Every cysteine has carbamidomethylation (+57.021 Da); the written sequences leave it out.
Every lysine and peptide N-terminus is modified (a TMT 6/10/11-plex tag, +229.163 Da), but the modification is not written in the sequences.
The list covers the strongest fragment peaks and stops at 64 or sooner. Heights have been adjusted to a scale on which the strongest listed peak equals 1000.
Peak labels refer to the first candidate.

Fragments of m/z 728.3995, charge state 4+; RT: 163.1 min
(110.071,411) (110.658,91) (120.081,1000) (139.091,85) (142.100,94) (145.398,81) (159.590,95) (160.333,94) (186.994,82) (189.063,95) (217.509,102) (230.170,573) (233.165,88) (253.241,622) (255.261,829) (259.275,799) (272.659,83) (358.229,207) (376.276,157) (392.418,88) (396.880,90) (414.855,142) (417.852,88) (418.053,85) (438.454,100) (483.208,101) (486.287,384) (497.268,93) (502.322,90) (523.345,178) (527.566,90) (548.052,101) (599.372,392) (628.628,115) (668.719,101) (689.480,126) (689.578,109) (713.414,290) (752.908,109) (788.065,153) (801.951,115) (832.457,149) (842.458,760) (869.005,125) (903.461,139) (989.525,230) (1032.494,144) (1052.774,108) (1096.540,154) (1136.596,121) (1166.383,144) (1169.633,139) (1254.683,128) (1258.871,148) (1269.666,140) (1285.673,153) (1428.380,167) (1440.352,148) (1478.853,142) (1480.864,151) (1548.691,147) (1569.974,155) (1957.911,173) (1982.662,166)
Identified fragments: y1 = 376.276; y2 = 523.345; b1 = 358.229; b2 = 486.287; b3 = 599.372; b4 = 713.414; b5 = 842.458; b6 = 989.525; b7 = 1136.596; imm(H) = 110.071; imm(F) = 120.081; cleaved tag = 230.170
Candidates, best first:
1. QQINEFFLAHKEEEWFK 0.99
Chemical formula: C129[13C]12H207N28[15N]3O35 | Theoretical neutral mass: 2909.5684 Da | Precursor error: +0.2 ppm | Matched intensity: 37% | Bond coverage: 9 of 16 | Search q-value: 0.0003 | Protein: Serrate RNA effector molecule homolog (MGAL_10B021945, A0A8B6DIC8) | Position in protein: 168-184 | Order taken from the database: L8-W15

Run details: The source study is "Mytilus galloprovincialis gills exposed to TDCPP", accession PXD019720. The sample was prepared from Mytilus galloprovincialis. Recorded for this sample: run type: fraction series; material: gills; mixed conditions: control, solvent control (acetone) and TDCPP 10 µg/L at 7 and 28 days; extract: high pH reversed-phase peptide fraction; fraction: fraction 6. Cleaved with trypsin. Note that the instrument was LTQ Orbitrap Elite.